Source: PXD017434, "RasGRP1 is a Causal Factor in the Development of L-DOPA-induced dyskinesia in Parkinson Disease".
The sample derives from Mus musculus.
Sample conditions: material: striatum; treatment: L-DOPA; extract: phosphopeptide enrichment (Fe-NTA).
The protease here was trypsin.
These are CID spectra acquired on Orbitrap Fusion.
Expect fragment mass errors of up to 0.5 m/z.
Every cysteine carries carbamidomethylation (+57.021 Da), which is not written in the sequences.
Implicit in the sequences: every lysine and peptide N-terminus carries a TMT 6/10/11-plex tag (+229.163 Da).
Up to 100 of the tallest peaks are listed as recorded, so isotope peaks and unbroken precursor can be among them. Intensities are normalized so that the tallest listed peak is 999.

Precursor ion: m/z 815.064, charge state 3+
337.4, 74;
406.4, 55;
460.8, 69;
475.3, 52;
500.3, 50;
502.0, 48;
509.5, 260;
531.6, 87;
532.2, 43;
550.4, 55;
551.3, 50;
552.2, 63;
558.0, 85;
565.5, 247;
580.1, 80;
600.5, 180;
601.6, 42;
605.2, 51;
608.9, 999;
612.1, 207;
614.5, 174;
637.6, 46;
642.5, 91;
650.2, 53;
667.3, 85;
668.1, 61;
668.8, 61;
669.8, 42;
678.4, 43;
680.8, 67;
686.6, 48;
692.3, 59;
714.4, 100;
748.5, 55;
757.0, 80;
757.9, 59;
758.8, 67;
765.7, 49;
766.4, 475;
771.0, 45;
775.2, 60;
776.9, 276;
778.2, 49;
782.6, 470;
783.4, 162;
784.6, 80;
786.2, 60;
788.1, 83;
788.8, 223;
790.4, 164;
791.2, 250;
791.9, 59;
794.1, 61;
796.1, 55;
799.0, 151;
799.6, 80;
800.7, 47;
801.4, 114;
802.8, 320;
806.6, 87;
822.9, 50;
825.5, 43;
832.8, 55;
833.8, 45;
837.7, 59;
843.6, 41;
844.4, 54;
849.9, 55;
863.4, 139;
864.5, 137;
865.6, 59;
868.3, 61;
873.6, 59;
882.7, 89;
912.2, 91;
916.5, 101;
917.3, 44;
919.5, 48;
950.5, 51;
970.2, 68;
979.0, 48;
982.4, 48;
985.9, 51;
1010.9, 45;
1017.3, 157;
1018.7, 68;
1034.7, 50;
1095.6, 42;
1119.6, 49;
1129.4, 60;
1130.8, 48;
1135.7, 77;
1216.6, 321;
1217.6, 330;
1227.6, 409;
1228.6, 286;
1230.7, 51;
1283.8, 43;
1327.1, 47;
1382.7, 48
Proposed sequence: ST[+79.9663]GGPPGPGPLPGPQGLSSSSGSR
Probability correct: 55%
Also possible: S[+79.9663]TGGPPGPGPLPGPQGLSSSSGSR 40%
Protein: Arf-GAP with GTPase, ANK repeat and PH domain-containing protein 2 (Agap2, Q3UHD9)
Residues: 349-372
Observed mass: 2442.170 Da
Marked peaks, taking the likeliest candidate: 608.9 y(13)²⁺, 782.6 precursor-H3PO4³⁺, 1227.6 b(11), 1216.6 y(13), 1228.6 b(11) M+1, 791.2 y(17)²⁺, 612.1 b(4), 863.4 b(7), 916.5 y(20)²⁺, 642.5 b(13)-H3PO4²⁺, 558.0 b(10)²⁺, 667.3 y(7), 580.1 y(6), 1119.6 y(12), 919.5 b(9)-H3PO4, 1283.8 b(13)-H3PO4